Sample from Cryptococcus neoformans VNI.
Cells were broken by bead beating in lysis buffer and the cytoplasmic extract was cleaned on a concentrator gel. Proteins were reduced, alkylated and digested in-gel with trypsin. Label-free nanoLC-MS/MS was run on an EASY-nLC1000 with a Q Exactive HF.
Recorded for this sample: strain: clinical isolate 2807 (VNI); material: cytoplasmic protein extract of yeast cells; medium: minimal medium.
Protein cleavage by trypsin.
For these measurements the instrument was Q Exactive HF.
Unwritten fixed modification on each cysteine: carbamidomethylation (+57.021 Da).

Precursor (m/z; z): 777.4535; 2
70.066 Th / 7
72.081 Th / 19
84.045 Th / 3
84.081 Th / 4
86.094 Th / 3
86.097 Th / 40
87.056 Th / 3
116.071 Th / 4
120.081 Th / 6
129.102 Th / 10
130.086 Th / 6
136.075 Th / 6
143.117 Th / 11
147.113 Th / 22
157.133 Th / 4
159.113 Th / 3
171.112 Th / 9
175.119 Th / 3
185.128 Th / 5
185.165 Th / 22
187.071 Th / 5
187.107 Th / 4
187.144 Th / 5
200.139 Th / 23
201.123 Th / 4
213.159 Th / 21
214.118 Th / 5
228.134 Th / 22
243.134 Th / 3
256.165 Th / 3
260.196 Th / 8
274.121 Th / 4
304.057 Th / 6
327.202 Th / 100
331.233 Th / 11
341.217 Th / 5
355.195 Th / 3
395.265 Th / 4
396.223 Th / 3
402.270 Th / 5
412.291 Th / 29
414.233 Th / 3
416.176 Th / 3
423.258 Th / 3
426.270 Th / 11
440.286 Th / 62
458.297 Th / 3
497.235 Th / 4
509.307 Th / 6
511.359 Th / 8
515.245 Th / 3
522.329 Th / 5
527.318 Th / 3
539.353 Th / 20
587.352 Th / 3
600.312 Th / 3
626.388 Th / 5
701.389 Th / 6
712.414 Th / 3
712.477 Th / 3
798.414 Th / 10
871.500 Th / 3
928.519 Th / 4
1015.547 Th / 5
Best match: LVNIVSGGLNNAAAIK [99%]
Molecular formula: C68H120N20O21 | Theoretical neutral mass: 1552.8937 Da | Explained intensity: 82% | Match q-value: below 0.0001 | Protein match: serine--tRNA ligase (CNAG_01435, J9VKD0) | Organism: Cryptococcus neoformans | Precursor neutral mass: 1552.892 Da
Assigned peaks: {"y1+": 147.113, "y2+": 260.196, "y3+": 331.233, "y4+": 402.270, "y6+": 587.352, "y7+": 701.389, "y9+": 871.500, "y10+": 928.519, "y11+": 1015.547, "b2+": 213.159, "b3+": 327.202, "b4+": 440.286, "b5+": 539.353, "b6+": 626.388, "y1-H2O+": 129.102, "y1-NH3+": 130.086, "b4-NH3+": 423.258, "b5-NH3+": 522.329, "a2+": 185.165, "a4+": 412.291, "a5+": 511.359, "int GL-CO": 143.117, "int AI-CO": 157.133, "int VS-CO": 159.113, "int GL": 171.112, "int AI": 185.128, "int VS": 187.107, "int NI-CO": 200.139, "int VN": 214.118, "int NI": 228.134, "int AAI": 256.165, "int NIVS": 414.233, "int VNIV": 426.270, "imm V": 72.081, "imm K-NH3": 84.081, "imm L/I": 86.097, "imm N": 87.056}